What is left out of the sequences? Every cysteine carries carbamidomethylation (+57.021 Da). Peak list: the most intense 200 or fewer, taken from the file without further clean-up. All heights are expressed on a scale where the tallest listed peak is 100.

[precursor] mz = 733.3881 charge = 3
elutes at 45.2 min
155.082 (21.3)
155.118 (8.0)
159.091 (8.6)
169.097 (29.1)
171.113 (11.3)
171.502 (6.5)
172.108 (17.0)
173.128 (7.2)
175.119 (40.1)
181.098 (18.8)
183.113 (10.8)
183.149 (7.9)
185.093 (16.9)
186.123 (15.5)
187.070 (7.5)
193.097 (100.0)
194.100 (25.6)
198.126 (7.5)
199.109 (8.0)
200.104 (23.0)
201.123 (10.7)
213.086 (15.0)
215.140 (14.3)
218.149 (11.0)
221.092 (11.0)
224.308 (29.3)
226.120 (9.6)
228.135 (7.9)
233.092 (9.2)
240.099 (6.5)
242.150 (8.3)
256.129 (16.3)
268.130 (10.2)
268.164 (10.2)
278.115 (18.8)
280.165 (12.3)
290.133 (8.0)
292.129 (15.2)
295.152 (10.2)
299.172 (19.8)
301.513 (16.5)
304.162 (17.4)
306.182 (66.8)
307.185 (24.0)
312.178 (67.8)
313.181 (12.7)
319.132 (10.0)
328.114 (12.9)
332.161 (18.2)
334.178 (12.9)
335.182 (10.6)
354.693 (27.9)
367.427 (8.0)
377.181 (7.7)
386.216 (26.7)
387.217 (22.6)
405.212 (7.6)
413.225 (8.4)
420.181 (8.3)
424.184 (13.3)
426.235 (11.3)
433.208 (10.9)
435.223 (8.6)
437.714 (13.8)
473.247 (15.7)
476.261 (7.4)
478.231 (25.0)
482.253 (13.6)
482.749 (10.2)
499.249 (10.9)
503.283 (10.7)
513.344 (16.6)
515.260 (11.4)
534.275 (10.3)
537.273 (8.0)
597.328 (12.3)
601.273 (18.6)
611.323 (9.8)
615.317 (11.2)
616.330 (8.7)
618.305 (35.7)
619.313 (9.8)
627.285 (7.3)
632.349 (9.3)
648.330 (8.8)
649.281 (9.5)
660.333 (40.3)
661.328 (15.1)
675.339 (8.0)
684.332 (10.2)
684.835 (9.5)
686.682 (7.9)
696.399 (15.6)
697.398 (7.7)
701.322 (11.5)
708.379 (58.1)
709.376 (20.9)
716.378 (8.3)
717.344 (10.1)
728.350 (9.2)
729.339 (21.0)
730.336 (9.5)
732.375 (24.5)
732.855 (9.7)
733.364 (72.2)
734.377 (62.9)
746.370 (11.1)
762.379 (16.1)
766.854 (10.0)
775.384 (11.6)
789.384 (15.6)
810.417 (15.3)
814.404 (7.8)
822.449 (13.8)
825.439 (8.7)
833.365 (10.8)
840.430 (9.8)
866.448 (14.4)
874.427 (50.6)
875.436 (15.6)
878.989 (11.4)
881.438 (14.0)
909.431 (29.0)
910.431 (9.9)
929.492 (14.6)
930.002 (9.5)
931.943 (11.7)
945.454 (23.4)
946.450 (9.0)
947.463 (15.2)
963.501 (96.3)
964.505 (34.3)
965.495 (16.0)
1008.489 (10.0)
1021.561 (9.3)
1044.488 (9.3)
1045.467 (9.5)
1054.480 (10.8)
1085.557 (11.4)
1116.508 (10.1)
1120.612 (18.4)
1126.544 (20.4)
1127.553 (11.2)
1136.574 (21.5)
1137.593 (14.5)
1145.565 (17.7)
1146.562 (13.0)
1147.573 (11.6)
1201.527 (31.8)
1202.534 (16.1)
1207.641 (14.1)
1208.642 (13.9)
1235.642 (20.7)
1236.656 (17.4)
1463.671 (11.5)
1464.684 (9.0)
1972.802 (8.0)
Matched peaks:
| m/z | ion |
|---|---|
| 175.119 | y1 |
| 312.178 | y2 |
| 611.323 | y5 |
| 708.379 | y6 |
| 354.693 | y6++ |
| 405.212 | y7++ |
| 866.448 | y8 |
| 963.501 | y9 |
| 482.253 | y9++ |
| 822.449 | y15++ |
| 878.989 | y16++ |
| 213.086 | b2 |
| 1136.574 | b10 |
| 1235.642 | b11 |
| 295.152 | y2-NH3 |
| 473.247 | y9-H2O++ |
| 424.184 | b4-H2O |
| 537.273 | b5-H2O |
| 185.093 | a2 |
| 256.129 | int. PGT |
| 268.164 | int. AVP |
| 159.091 | immonium W |
| 313.181 | y2 13C |
| 709.376 | y6 13C |
| 964.505 | y9 13C |
Candidate peptides:
  DPQTLARPWAVPGTPGLEHR, probability 99%
Mods: none | Molecular formula: C98H152N30O28 | Theoretical neutral mass: 2197.1392 Da | Precursor error: +1.5 ppm | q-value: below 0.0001 | Precursor neutral mass: 2197.142 Da | Stretches of unproven order: D1-P2, Q3-T4, A6-A10, G16-E18

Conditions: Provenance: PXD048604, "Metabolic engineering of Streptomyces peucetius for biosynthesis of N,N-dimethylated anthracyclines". Derived from Streptomyces peucetius subsp. caesius. Proteins were digested with trypsin. For these measurements the instrument was Q Exactive HF and fragmentation was done by HCD.